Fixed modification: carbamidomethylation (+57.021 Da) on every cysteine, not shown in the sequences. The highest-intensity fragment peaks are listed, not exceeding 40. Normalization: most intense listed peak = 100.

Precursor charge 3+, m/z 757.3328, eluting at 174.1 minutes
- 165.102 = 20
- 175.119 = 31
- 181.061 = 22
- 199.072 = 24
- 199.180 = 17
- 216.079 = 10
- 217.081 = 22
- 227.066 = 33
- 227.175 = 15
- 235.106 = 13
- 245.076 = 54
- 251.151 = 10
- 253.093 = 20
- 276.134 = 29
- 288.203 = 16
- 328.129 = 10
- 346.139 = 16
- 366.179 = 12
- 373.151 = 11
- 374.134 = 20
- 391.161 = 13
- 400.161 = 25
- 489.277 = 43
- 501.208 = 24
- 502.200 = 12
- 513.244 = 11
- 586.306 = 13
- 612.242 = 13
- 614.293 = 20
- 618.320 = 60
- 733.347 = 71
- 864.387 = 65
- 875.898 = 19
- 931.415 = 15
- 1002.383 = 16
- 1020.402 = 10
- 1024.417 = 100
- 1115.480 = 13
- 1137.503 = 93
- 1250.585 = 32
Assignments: y1 = 175.119; y2 = 288.203; y4 = 489.277; y5 = 618.320; y6 = 733.347; y7 = 864.387; y8 = 1024.417; y9 = 1137.503; y10 = 1250.585; y14++ = 875.898; b2 = 245.076; b8 = 1020.402; y15-NH3++ = 931.415; b2-H2O = 227.066; b3-H2O = 374.134; b9-H2O = 1115.480; a2 = 217.081; IL-CO internal = 199.180; IL internal = 227.175; HI internal = 251.151; DH internal = 253.093; FQ internal = 276.134; DHI internal = 366.179; DFQ internal = 391.161; FDH internal = 400.161; TFDH internal = 501.208; FDHI internal = 513.244
Peptide: EDFQTFDHILCMDESNLR, almost certain, 99%
Mass error: -0.6 ppm
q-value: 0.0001
Organism: Taeniopygia guttata
Observed mass: 2268.977 Da
Order not fixed by the main ion series: E1-D2, F3-Q4, T5-H8, S15-N16

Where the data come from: Species: Taeniopygia guttata. The study characterises the germline-restricted chromosome (GRC) of the zebra finch and tests whether GRC-linked gene paralogs are translated. Testes from seven males and ovaries from two females were analysed by gel-fractionated shotgun proteomics, searching for peptides specific to GRC-linked versus autosomal paralogs. Digest: trypsin. Fragmentation was carried out by HCD, with Q Exactive as the instrument.